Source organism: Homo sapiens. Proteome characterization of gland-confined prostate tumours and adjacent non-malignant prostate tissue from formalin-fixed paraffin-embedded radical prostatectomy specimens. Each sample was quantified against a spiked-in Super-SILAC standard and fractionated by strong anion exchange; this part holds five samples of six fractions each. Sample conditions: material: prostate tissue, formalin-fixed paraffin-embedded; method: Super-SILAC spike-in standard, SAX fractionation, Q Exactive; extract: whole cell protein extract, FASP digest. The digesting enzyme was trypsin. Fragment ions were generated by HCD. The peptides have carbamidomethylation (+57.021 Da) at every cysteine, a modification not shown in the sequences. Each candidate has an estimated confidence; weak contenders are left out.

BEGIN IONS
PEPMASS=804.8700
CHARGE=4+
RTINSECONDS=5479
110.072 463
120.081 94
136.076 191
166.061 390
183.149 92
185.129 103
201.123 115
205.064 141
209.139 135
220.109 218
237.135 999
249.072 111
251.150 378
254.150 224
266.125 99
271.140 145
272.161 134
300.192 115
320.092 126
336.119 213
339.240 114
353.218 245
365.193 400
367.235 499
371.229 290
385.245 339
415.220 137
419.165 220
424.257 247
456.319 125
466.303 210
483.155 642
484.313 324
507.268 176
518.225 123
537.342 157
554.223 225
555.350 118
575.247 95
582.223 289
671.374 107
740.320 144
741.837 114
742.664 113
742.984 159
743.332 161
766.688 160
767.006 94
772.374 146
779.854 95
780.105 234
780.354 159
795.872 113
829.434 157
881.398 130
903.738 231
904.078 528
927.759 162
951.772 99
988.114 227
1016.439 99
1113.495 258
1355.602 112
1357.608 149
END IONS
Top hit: VHQAAPLSDAPHDDAHGNFQYDHEAFLGR via the M+1 peak - 40%; alternatively VHQAAPLSDAPHDDAHGN[Deamidated]FQYDHEAFLGR - 15%; alternatively VHQAAPLSDAPHDDAHGNFQ[Deamidated]YDHEAFLGR - 5%
Neutral mass: 3215.451 Da (M+1 peak)
Marked peaks, taking the likeliest candidate: {"110.072": "immonium H", "120.081": "immonium F", "136.076": "immonium Y", "209.139": "a2", "237.135": "b2", "266.125": "int AHG", "271.140": "int QAA", "353.218": "int AAPL", "365.193": "b3", "415.220": "y7++", "507.268": "b5", "554.223": "int FQYD", "742.664": "y19+++", "779.854": "y28++++", "780.105": "y28++++ isotope", "780.354": "y28++++ 2nd isotope", "829.434": "y7", "903.738": "y24+++", "904.078": "y24+++ isotope", "1113.495": "y19++"}